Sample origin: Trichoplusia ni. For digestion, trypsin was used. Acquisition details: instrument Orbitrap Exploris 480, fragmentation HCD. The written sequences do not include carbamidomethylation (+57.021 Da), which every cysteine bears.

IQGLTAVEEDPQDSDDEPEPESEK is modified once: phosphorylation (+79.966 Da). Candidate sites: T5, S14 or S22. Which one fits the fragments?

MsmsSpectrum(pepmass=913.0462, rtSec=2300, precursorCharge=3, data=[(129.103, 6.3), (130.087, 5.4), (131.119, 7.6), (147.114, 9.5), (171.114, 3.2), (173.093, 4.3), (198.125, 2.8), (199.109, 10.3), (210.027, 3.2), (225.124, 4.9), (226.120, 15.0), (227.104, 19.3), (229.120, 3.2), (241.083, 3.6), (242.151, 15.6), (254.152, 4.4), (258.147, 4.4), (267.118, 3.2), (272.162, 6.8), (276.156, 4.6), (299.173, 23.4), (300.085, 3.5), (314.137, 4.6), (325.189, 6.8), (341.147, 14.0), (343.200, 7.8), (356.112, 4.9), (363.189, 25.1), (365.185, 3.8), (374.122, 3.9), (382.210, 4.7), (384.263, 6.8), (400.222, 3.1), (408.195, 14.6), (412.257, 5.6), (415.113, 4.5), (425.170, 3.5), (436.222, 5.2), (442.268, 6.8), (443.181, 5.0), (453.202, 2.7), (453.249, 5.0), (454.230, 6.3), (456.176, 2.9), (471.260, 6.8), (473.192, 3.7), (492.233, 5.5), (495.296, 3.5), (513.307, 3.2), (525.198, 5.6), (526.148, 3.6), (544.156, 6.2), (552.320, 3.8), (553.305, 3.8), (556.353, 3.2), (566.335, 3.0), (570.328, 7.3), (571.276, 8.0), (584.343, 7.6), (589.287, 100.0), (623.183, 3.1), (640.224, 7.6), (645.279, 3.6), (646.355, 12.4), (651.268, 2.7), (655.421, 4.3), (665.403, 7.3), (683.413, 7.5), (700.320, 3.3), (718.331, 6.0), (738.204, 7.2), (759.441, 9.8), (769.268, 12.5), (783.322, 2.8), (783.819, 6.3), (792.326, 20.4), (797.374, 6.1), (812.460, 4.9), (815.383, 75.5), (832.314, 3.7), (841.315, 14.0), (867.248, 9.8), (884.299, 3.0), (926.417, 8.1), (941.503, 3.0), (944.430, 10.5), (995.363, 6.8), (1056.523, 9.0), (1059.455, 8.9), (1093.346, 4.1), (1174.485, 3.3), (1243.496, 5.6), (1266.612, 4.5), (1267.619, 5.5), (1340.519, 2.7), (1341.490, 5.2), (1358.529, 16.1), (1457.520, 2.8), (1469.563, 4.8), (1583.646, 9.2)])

The site is S14, that is, IQGLTAVEEDPQDS(ph)DDEPEPESEK. Take y3 at 363.189, y5 at 589.287 and y7 at 815.383: this evidence fits S14 and not S22. Fits S14, not T5: b6 at 584.343, y14++ at 841.315 and b10 at 1056.523.

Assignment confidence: 99%
Assigned peaks:
ion	m/z
y1-H2O	129.103
y1-NH3	130.087
y1	147.114
int(GL)	171.114
y3-H2O++	173.093
int(PQ-CO)	198.125
int(EP-CO)	199.109
b2-NH3	225.124
int(PQ)	226.120
int(EP)	227.104
int(VE)	229.120
b2	242.151
int(GLT-H2O)	254.152
y2-H2O	258.147
int(GLT)	272.162
y2	276.156
b3	299.173
int(PES)	314.137
int(DPQ)	341.147
int(GLTA)	343.200
int(EED-H2O)	356.112
y3	363.189
int(EED)	374.122
a4	384.263
int(QGLT)	400.222
y7++	408.195
b4	412.257
int(EPES)	443.181
int(EPEP)	453.202
int(DPQD)	456.176
int(VEED)	473.192
y4	492.233
b5-H2O	495.296
b5	513.307
b6-H2O	566.335
y5-H2O	571.276
b6	584.343
y5	589.287
a7	655.421
b7-H2O	665.403
b7	683.413
y6-H2O	700.320
y6	718.331
int(PQDS(ph)DD)	738.204
y14-H3PO4++	792.326
y7-H2O	797.374
b8	812.460
y7	815.383
y14-H2O++	832.314
y14++	841.315
y8-H2O	926.417
b9	941.503
y8	944.430
b10	1056.523
y9	1059.455
y10	1174.485
y11-H3PO4	1243.496
y11	1341.490
y12-H3PO4	1358.529
y14-H3PO4	1583.646